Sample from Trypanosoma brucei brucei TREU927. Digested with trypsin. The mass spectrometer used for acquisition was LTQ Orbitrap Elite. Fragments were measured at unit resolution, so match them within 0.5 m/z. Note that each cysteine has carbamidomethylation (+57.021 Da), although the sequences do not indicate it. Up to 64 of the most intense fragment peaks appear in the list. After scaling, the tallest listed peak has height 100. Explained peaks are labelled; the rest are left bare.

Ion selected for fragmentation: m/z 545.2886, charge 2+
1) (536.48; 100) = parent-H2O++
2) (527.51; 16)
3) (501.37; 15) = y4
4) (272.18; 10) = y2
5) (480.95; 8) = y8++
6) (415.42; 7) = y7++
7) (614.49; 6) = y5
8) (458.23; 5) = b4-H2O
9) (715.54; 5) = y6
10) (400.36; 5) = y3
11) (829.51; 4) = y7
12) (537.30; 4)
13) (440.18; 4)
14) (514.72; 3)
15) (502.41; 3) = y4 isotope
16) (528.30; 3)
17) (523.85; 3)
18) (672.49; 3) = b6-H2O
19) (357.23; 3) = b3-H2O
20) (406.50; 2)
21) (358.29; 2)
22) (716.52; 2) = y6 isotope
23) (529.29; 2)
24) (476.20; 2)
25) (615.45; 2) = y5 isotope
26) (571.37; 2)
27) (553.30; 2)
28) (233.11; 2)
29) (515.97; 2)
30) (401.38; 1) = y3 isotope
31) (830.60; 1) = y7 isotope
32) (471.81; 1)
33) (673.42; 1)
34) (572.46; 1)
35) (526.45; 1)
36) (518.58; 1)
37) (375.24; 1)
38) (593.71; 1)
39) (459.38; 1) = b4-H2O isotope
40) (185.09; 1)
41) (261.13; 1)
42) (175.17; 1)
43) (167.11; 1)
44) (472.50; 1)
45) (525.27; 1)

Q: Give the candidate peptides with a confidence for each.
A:
1) EMNTLTKPR: 0.99

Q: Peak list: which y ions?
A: y2, y3, y4, y5, y6, y7 and y8.

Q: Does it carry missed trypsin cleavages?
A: No missed sites.

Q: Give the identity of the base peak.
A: Ion parent-H2O++ is the peak at m/z 536.48: the whole peptide after loss of water.